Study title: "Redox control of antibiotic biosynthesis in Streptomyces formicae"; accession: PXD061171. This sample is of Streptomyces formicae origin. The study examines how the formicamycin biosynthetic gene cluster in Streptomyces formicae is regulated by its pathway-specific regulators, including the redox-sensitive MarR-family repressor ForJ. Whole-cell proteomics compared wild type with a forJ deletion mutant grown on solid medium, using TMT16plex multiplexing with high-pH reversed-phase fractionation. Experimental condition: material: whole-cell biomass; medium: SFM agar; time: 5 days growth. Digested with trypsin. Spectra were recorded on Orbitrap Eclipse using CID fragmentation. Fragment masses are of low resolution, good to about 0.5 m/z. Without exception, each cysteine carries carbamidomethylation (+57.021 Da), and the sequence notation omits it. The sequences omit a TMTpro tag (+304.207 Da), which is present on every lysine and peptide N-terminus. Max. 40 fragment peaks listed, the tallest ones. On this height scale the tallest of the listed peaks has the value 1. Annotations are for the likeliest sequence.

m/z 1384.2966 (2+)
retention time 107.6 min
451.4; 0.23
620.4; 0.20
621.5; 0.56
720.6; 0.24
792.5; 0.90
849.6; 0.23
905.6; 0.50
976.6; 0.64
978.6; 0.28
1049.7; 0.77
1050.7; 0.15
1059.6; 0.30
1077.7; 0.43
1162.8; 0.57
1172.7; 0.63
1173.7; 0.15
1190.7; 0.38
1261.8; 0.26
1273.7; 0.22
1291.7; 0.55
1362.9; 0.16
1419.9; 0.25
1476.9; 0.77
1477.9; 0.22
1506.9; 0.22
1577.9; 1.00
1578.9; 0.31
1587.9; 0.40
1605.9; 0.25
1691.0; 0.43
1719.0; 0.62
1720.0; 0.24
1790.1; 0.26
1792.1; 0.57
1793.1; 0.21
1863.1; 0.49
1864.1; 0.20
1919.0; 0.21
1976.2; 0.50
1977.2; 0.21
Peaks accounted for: 451.4 y1+, 621.5 y3+, 720.6 y4+, 849.6 y5+, 978.6 y6+, 1049.7 y7+, 1162.8 y8+, 1261.8 y9+, 1362.9 y10+, 1419.9 y11+, 1476.9 y12+, 1577.9 y13+, 1691.0 y14+, 1792.1 y15+, 1863.1 y16+, 1976.2 y17+, 620.4 b3+, 792.5 b5+, 905.6 b6+, 976.6 b7+, 1077.7 b8+, 1190.7 b9+, 1291.7 b10+, 1506.9 b13+, 1605.9 b14+, 1719.0 b15+, 1790.1 b16+, 1919.0 b17+, 1059.6 b8-H2O+, 1172.7 b9-H2O+, 1273.7 b10-H2O+, 1587.9 b14-H2O+, 1050.7 y7+ isotope, 1173.7 b9-H2O+ isotope, 1477.9 y12+ isotope, 1578.9 y13+ isotope, 1720.0 b15+ isotope, 1793.1 y15+ isotope, 1864.1 y16+ isotope, 1977.2 y17+ isotope
Likeliest peptide: AMLGDIATLTGGTVIAEEVGLK
Posterior probability: 99%
Molecular formula: C110[13C]14H213N25[15N]4O38S; Monoisotopic mass: 2766.5698 Da; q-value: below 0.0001; Protein's organism: Streptomyces formicae; Measured neutral mass: 2766.579 Da; Stretches of unproven order: A1-L3, G4-D5, G20-L21